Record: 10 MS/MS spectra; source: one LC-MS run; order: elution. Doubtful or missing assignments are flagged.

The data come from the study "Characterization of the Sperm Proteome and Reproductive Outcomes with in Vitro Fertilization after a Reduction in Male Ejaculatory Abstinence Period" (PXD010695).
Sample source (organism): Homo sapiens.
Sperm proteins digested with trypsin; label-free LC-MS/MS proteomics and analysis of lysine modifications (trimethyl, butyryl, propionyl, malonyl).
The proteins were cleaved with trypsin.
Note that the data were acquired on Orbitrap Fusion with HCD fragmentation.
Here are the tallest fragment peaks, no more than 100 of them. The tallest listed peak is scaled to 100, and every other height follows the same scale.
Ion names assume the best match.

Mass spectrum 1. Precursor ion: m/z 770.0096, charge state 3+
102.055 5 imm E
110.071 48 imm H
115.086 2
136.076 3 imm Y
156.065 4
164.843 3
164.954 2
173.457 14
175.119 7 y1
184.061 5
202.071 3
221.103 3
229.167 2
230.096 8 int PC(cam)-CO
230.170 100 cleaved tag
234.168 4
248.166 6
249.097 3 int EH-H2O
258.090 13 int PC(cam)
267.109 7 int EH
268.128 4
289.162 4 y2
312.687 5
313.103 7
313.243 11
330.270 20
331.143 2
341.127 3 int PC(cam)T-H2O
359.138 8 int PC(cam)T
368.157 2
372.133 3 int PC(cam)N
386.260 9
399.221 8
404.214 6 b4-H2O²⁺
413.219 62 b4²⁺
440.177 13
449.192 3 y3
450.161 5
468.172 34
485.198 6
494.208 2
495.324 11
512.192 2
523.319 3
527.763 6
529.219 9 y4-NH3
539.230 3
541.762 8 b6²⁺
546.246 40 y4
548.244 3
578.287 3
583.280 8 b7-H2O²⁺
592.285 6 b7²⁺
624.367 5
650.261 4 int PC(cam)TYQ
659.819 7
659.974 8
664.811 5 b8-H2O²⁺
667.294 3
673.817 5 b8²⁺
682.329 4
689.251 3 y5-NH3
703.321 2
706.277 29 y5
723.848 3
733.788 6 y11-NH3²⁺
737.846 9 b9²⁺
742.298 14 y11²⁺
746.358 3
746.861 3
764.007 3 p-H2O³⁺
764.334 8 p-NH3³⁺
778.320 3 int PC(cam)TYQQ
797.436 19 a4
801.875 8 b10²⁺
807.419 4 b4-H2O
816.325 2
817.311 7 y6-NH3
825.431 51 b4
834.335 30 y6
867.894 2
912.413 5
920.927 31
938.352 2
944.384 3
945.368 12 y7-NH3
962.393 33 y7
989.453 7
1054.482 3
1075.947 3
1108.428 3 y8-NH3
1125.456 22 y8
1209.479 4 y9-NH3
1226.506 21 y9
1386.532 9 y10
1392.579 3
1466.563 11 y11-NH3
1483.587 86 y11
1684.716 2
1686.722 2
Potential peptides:
#1 (tmt)-TEHK(succ)PC(cam)TYQQC(cam)PC(cam)NR [probable, 90%]
Residues the ladder does not order: T1-K4

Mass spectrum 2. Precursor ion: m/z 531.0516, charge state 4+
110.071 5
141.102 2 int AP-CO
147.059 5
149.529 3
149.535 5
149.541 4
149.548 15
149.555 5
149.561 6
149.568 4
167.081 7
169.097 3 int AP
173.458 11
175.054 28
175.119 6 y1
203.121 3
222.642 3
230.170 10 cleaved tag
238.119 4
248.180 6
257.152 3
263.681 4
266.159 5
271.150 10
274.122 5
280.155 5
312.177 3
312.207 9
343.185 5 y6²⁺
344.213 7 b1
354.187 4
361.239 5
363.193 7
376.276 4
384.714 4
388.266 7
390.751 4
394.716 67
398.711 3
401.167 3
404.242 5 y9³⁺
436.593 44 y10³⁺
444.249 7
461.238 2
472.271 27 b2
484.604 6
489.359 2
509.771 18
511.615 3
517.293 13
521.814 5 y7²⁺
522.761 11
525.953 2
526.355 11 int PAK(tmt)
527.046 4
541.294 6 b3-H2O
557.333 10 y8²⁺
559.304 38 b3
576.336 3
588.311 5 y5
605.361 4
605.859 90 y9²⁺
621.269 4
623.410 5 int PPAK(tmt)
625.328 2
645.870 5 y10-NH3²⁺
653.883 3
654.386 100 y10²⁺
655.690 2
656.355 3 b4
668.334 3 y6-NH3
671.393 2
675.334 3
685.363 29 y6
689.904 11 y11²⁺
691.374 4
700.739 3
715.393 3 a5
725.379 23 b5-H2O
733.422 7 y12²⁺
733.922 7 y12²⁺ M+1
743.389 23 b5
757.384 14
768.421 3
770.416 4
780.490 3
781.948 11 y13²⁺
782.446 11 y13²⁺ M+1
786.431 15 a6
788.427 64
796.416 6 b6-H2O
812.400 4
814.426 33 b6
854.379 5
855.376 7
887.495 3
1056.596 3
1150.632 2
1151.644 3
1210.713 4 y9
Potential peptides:
#1 (tmt)-NQSPSAPPAK(tmt)PPSTQR [secure, 99%]
Residues the ladder does not order: P12-Q15

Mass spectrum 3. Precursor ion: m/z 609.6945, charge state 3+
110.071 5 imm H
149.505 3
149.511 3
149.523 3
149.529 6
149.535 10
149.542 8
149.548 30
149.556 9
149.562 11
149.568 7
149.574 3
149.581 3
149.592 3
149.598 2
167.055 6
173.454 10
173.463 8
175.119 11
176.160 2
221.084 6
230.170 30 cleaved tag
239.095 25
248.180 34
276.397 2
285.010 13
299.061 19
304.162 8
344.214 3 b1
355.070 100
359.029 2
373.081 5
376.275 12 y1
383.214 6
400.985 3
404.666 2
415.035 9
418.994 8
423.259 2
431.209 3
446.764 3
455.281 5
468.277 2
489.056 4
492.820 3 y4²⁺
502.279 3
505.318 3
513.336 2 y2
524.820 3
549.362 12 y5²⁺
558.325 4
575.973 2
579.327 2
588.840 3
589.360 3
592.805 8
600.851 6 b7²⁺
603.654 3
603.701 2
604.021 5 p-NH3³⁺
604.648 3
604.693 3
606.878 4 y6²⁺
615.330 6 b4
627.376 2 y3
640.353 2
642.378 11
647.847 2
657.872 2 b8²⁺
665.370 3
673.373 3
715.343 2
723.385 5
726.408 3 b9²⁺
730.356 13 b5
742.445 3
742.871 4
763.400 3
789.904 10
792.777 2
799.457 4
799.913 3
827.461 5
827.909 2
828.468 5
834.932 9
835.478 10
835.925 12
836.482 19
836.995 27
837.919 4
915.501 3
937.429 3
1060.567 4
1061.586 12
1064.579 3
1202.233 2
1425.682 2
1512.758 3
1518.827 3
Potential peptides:
#1 (tmt)-NGVN(deam)DIK(tmt)NHK(tmt) [favoured, 80%]
#2 (tmt)-N(deam)GVNDIK(tmt)NHK(tmt) [outside chance, 10%]

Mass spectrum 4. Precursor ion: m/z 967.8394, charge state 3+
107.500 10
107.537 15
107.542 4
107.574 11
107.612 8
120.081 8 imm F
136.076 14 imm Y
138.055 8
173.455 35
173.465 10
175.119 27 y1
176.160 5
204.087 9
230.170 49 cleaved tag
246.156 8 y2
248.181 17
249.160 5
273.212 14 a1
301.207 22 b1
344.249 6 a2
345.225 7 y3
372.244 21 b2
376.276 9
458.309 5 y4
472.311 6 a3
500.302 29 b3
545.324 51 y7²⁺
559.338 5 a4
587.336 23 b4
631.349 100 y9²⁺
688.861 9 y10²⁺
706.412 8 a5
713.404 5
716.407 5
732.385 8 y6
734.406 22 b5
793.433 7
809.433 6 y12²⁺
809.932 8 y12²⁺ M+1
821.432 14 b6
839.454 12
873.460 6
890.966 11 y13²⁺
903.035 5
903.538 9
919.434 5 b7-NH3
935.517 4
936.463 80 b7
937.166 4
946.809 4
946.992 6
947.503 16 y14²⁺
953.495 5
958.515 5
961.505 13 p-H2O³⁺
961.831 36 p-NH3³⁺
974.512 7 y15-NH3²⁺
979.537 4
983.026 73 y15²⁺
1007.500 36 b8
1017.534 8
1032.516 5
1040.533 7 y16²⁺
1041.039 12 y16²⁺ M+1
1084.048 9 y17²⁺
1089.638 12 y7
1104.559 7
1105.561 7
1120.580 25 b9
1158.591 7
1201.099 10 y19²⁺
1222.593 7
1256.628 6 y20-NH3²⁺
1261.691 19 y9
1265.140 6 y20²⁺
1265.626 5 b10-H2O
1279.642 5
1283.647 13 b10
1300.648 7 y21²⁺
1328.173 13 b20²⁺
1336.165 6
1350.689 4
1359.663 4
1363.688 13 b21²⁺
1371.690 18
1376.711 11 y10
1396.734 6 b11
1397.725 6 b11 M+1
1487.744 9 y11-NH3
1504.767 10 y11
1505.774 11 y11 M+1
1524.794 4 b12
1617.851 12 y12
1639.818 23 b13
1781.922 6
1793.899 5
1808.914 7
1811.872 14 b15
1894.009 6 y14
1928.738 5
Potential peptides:
#1 (tmt)-AAQSFSN(deam)ALYLQDGDK(tmt)NC(cam)LVAR at M+1 [probable, 90%]
Residues the ladder does not order: G14-D15, N17-C18

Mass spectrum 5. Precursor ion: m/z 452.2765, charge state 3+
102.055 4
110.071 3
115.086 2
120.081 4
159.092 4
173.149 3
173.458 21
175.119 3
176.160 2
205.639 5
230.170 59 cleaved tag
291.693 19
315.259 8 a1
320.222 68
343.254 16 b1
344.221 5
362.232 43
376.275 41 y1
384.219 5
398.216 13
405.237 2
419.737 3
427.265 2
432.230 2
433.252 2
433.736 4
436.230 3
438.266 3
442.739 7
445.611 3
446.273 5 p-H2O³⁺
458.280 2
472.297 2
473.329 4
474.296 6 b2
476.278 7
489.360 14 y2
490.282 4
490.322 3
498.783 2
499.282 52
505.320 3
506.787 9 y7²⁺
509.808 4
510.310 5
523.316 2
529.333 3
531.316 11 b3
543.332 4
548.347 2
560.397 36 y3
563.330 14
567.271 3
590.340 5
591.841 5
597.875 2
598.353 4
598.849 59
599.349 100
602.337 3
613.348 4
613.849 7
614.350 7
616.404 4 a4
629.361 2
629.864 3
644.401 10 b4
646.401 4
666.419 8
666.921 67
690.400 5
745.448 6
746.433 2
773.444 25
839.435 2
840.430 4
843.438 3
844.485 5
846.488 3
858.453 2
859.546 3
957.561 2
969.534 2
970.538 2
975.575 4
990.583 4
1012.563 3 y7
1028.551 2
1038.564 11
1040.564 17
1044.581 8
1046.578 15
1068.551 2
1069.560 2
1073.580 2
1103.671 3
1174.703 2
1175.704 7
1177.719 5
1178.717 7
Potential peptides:
#1 (tmt)-LMGLEALK(tmt) and a sodium ion in place of a proton (+21.982 Da), position not fixed by the fragments [probable, 90%]

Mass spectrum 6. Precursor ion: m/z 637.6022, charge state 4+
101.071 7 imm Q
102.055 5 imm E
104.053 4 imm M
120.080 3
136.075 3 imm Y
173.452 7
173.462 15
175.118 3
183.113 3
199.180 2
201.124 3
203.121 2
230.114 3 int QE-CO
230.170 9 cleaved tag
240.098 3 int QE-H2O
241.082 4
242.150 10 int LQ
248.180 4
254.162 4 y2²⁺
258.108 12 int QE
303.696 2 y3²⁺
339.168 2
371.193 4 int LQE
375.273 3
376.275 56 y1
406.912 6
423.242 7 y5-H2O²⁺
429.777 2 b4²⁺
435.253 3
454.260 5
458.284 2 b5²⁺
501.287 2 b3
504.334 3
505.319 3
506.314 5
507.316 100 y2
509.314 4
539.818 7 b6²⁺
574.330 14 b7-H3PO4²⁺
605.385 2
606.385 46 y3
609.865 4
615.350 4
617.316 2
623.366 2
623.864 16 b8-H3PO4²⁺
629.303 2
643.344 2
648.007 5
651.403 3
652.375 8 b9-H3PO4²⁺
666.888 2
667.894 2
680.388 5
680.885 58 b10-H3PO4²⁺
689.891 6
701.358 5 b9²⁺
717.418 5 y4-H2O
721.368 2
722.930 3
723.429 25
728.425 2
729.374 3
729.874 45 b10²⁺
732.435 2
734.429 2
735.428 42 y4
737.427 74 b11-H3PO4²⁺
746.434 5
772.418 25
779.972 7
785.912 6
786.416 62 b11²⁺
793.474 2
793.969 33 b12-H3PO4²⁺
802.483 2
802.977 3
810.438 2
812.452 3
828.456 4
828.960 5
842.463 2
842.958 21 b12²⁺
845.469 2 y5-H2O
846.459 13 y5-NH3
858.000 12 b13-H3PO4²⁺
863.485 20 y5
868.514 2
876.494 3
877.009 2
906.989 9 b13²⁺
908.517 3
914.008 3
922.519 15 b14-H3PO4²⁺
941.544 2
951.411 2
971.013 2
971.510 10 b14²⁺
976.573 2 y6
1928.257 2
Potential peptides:
#1 (tmt)-AAEK(tmt)GYS(ph)VGGLLQEVMK(tmt) [secure, 99%]
Residues the ladder does not order: A1-E3, S7-G9

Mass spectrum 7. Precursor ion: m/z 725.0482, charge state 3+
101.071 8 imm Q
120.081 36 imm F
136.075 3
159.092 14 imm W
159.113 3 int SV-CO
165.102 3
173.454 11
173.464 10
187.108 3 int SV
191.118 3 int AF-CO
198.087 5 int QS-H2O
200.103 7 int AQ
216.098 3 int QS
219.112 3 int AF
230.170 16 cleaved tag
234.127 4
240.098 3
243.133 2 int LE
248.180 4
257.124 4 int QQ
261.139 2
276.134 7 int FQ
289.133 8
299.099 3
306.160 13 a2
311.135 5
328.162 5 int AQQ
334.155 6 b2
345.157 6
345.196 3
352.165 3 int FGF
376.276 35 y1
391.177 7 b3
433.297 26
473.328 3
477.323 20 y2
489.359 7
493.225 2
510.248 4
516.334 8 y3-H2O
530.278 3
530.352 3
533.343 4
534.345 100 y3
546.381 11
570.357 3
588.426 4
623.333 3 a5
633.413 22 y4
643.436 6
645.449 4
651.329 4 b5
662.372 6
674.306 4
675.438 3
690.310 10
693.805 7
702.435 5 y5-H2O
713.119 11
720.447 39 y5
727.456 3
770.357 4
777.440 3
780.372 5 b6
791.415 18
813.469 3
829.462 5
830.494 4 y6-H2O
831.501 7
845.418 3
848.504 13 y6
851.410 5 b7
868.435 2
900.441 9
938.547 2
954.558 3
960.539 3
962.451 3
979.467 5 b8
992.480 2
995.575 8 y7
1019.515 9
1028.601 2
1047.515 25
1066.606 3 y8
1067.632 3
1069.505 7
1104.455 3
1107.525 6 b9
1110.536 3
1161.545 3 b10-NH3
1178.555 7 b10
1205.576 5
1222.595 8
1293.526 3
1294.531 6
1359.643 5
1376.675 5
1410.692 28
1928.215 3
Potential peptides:
#1 WFGFLEAQQAFQSVGTK(tmt) [secure, 99%]
Residues the ladder does not order: W1-F2, F4-L5

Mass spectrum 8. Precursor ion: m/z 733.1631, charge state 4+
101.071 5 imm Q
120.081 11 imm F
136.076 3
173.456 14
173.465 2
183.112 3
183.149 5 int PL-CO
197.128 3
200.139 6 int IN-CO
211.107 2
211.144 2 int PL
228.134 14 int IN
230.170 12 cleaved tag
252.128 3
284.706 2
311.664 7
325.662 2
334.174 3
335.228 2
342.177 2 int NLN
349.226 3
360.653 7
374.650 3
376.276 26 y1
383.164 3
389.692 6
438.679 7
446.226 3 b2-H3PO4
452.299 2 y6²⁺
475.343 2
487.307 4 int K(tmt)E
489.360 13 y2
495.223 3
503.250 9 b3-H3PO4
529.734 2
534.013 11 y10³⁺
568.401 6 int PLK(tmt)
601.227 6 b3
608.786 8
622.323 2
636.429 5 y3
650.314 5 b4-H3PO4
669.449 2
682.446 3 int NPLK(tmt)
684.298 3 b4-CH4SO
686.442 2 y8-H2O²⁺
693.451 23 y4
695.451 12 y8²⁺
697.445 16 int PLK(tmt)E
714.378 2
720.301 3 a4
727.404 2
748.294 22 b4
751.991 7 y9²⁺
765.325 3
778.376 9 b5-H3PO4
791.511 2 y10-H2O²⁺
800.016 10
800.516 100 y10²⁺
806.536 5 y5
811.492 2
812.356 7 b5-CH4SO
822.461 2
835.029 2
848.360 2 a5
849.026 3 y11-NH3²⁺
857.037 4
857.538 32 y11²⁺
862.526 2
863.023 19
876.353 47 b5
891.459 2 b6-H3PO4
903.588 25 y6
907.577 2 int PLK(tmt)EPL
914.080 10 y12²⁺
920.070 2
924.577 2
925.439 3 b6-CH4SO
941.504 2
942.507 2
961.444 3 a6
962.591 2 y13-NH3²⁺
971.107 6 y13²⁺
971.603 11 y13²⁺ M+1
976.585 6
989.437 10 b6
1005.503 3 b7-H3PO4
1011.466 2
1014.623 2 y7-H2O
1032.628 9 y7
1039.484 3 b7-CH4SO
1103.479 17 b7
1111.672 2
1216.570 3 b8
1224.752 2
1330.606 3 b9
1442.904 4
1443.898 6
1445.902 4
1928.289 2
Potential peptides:
#1 (tmt)-M(ox)S(ph)GFQINLNPLK(tmt)EPLGFIK(tmt) [secure, 99%]
Residues the ladder does not order: M1-G3

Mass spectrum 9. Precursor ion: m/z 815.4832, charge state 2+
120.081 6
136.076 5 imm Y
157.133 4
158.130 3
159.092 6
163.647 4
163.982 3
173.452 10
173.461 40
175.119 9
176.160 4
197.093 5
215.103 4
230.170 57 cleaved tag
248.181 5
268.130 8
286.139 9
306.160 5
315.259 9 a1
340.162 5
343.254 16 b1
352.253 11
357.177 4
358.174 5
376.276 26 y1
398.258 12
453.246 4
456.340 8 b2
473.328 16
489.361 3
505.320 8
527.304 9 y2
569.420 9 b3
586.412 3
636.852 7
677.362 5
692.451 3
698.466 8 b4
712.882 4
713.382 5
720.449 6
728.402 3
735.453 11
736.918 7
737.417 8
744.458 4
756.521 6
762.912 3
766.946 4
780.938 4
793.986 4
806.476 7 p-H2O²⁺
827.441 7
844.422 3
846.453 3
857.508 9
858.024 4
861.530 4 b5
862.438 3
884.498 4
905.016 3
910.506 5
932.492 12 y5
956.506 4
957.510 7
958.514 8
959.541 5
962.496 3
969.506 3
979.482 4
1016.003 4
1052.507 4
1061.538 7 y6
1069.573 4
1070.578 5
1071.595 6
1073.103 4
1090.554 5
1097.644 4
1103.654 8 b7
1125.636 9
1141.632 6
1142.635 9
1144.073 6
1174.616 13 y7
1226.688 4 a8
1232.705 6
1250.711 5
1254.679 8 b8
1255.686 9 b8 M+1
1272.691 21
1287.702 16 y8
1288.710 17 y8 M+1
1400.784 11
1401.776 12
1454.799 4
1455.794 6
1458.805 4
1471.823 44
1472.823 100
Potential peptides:
#1 (tmt)-LLLEYLEEK(tmt) with a sodium ion in place of a proton (+21.982 Da); the site is not settled [probable, 90%]

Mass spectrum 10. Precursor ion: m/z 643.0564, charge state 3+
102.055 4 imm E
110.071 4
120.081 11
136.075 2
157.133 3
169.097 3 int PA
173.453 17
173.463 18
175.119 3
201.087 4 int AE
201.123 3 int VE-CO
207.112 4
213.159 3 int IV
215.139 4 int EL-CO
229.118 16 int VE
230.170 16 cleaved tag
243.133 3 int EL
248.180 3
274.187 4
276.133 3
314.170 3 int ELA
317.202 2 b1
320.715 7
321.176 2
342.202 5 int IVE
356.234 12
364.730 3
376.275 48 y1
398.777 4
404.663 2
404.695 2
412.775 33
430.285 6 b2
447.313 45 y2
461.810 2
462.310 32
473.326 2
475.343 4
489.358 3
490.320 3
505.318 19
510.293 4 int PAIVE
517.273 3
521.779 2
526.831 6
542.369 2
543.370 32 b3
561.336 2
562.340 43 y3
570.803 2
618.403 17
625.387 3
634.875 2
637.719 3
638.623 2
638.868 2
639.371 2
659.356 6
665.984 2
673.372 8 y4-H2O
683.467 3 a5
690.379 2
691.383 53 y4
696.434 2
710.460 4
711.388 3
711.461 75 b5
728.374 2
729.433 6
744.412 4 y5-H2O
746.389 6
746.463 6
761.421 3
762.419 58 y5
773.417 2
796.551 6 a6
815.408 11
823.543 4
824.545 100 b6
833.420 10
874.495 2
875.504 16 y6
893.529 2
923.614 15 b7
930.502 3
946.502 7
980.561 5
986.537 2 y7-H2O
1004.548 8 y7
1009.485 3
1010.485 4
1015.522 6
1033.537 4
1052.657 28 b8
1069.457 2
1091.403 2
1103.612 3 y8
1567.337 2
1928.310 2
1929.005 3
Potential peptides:
#1 (tmt)-SLLPAIVELAEDAK(tmt) [secure, 99%]
Residues the ladder does not order: P4-A5